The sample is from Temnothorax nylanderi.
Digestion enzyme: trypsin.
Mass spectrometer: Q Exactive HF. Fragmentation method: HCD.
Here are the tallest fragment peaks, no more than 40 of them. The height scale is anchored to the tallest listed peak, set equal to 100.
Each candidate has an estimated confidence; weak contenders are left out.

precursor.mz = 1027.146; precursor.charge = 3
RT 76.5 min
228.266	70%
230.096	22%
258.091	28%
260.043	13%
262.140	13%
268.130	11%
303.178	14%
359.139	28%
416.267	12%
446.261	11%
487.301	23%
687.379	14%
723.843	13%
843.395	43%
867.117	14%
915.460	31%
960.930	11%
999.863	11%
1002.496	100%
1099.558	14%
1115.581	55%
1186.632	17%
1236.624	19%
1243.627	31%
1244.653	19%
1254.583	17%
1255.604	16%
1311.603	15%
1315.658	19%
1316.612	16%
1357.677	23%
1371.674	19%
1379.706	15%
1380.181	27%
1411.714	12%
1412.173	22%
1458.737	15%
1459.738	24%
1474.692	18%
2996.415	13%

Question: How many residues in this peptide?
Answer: It contains 27 residues.

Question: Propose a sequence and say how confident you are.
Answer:
#1 PC[Carbamidomethyl]TWAARPWQGYM[Oxidation]TNGAISNNAEAIQR 99%

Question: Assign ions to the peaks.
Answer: a2 230.096, b2 258.091, y2 303.178, b3 359.139, y3 416.267, y4 487.301, y6 687.379, b7 843.395, y8 915.460, y9 1002.496, y10 1115.581, y11 1186.632, y12 1243.627, b10 1254.583, b11 1311.603, y13 1357.677, y14 1458.737, y14 M+1 1459.738, b12 1474.692

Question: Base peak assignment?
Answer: m/z 1002.496 is y9: the last 9 residues (SNNAEAIQR), charge 1+.

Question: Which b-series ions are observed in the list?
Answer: b2, b3, b7, b10, b11 and b12.

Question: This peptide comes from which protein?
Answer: Transferrin (LOC112464593, A0A6J1R3S6, Temnothorax curvispinosus), residues 290 to 316; the same sequence is also encoded elsewhere (other genes: 1).

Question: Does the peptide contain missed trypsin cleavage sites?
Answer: None present.